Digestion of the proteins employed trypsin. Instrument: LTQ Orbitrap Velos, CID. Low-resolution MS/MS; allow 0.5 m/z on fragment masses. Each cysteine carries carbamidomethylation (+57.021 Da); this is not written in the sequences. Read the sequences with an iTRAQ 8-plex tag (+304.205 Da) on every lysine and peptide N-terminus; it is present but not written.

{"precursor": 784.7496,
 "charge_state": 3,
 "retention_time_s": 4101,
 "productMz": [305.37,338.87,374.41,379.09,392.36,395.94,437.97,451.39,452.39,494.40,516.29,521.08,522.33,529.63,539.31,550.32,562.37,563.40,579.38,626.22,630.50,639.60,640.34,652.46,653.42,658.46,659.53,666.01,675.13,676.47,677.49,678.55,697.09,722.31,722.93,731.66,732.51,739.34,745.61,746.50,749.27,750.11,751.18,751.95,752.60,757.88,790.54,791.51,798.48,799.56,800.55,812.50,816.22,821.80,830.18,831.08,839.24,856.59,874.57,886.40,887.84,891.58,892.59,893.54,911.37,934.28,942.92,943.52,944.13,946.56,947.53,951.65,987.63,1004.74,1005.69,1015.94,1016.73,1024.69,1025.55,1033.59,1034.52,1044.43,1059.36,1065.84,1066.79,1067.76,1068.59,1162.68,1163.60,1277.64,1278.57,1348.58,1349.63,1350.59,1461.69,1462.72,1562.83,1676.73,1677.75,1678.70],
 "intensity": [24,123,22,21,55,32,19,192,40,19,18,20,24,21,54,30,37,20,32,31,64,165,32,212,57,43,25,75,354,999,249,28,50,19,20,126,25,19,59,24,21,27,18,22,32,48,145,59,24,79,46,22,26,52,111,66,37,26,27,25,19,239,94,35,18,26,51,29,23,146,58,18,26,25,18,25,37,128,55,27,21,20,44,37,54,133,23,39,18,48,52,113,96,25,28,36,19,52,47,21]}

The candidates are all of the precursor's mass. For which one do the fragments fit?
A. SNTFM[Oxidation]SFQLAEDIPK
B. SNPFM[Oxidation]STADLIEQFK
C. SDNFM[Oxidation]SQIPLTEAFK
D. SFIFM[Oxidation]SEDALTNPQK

Candidate D. Looking at matched b and y ions, we get 3 for A, 3 for B, 4 for C and 20 for D.

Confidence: high
Peaks accounted for:
* 451.39 = y1
* 579.38 = y2
* 676.47 = y3
* 338.87 = y3++
* 790.54 = y4
* 891.58 = y5
* 1004.74 = y6
* 392.36 = b1
* 539.31 = b2
* 652.46 = b3
* 799.56 = b4
* 946.56 = b5
* 1033.59 = b6
* 1162.68 = b7
* 1277.64 = b8
* 639.60 = b8++
* 1348.58 = b9
* 675.13 = b9++
* 1461.69 = b10
* 731.66 = b10++
* 1562.83 = b11
* 562.37 = y2-NH3
* 658.46 = y3-H2O
* 874.57 = y5-NH3
* 987.63 = y6-NH3
* 830.18 = b12-H2O++
* 452.39 = y1 isotope
* 653.42 = b3 isotope
* 677.49 = y3 isotope
* 791.51 = y4 isotope
* 800.55 = b4 isotope
* 892.59 = y5 isotope
* 947.53 = b5 isotope
* 1005.69 = y6 isotope
* 1034.52 = b6 isotope
* 1163.60 = b7 isotope
* 1349.63 = b9 isotope